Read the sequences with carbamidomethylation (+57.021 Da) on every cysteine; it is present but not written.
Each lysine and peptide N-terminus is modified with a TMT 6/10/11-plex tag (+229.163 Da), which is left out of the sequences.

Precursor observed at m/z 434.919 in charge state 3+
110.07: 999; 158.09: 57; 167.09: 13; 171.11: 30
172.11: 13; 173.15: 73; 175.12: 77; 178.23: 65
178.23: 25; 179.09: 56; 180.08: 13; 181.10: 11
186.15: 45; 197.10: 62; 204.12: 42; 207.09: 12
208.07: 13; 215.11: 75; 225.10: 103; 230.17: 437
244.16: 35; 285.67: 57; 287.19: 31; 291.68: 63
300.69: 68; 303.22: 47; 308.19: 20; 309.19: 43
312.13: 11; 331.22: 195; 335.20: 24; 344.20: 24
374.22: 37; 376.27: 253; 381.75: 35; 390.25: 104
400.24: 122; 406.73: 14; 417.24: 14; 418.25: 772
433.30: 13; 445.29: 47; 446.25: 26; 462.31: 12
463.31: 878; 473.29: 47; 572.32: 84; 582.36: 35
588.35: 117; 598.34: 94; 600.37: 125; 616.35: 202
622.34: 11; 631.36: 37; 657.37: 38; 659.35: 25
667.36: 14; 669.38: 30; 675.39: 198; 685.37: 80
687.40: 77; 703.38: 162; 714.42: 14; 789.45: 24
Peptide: TSPTSHSK
Confidence: firm, 99%
PTMs: only the fixed ones; Theoretical neutral mass: 1301.7345 Da; Matched intensity: 81%; Bond coverage: 6 of 7; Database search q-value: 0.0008; Neutral mass: 1301.735 Da; Order taken from the database: P3-T4
Assigned peaks: 376.27 -> y(1) +K, 463.31 -> y(2) +S, 600.37 -> y(3) +H, 300.69 -> y(3)(2+), 687.40 -> y(4) +S, 344.20 -> y(4)(2+), 331.22 -> b(1) +T, 418.25 -> b(2) +S, 616.35 -> b(4) +PT, 703.38 -> b(5) +S, 445.29 -> y(2)-H2O, 582.36 -> y(3)-H2O, 291.68 -> y(3)-H2O(2+), 669.38 -> y(4)-H2O, 335.20 -> y(4)-H2O(2+), 400.24 -> b(2)-H2O, 598.34 -> b(4)-H2O, 685.37 -> b(5)-H2O, 303.22 -> a(1), 390.25 -> a(2), 588.35 -> a(4), 675.39 -> a(5), 197.10 -> int(SH-CO), 207.09 -> int(SH-H2O), 225.10 -> int(SH), 312.13 -> int(SHS), 110.07 -> Imm-H, 230.17 -> cleaved tag

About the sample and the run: The sample was prepared from Rattus norvegicus. Proteins were cut into peptides with trypsin. Mass spectrometer Q Exactive, fragmentation HCD.